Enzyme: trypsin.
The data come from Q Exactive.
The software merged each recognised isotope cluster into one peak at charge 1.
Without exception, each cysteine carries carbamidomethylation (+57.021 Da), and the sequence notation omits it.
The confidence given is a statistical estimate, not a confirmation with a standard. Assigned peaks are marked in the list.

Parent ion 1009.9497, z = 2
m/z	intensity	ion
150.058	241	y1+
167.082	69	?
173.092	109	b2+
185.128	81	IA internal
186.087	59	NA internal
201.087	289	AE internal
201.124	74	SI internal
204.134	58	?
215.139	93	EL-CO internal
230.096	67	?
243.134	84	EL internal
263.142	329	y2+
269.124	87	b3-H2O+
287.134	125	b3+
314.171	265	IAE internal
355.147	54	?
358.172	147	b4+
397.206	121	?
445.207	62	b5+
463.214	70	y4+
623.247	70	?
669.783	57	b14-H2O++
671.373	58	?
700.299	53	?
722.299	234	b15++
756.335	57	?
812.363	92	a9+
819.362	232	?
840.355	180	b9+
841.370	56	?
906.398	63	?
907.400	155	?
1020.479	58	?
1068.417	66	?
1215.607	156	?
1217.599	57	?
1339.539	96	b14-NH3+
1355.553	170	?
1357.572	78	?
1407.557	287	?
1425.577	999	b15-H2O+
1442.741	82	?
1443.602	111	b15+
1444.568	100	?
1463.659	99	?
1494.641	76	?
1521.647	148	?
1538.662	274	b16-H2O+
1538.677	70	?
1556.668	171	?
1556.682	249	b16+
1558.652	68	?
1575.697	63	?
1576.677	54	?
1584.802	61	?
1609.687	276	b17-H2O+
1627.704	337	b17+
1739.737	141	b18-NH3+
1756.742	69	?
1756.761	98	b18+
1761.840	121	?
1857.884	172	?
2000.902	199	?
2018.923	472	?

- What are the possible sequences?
    ATNASNSGHPTSCASIAELM, 99%